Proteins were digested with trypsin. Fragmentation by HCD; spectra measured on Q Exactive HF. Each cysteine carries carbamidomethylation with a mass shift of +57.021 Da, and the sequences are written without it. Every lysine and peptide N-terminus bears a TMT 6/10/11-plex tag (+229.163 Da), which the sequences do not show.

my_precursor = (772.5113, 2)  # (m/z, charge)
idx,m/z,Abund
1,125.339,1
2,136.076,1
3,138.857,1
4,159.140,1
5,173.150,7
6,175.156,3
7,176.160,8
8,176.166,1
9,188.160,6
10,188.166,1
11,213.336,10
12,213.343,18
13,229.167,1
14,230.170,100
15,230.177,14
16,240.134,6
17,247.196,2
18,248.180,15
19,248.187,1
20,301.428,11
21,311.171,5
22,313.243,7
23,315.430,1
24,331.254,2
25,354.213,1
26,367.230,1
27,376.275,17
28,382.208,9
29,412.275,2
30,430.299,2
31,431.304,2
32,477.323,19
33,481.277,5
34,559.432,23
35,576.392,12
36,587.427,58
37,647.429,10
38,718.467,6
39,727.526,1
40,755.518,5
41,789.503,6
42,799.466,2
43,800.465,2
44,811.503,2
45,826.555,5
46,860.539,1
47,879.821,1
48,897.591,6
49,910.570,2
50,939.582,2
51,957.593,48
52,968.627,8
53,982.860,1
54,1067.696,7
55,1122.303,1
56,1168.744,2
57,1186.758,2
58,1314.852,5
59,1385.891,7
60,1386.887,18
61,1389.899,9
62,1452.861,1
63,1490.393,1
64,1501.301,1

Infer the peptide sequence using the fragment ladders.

For the precursor at m/z 772.5113 in charge state 2+, the neutral mass is 1543.008 Da.

For the y series, read from the C-terminus and start from water plus a proton (19.018):
y1 376.275: +357.257 = K(+229.16)
y2 477.323: +101.048 = T
y3 576.392: +99.069 = V
y4 647.429: +71.037 = A
y5 718.467: +71.038 = A
y6 789.503: +71.036 = A
y7 860.539: +71.036 = A
y8 957.593: +97.054 = P
From: last y ion; to: whole peptide (MH+); difference: 586.42 = K(+229.16) with the terminal +229.16

Start at 1.007 (a proton) and follow the b series from the N-terminus:
b1 587.427: +586.420 = K(+229.16) with the terminal +229.16
b3 755.518: +168.091 = maybe A + P; order not shown
b4 826.555: +71.037 = A
b5 897.591: +71.036 = A
b6 968.627: +71.036 = A
b7 1067.696: +99.069 = V
b8 1168.744: +101.048 = T
Last b ion to MH+ minus water: 357.26 = K(+229.16)

Match: KPAAAAVTK, calculated mass 1543.007 Da.

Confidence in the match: almost certain, 99%
Marked peaks:
mz,ion
230.170,cleaved tag
587.427,b1
957.593,y8
559.432,a1
477.323,y2
376.275,y1
576.392,y3
647.429,y4
382.208,int. PAAAA
968.627,b6
1067.696,b7
789.503,y6
897.591,b5
240.134,int. PAA
718.467,y5
481.277,int. PAAAAV
826.555,b4
755.518,b3
311.171,int. PAAA
1168.744,b8
939.582,y8-H2O
860.539,y7
727.526,a3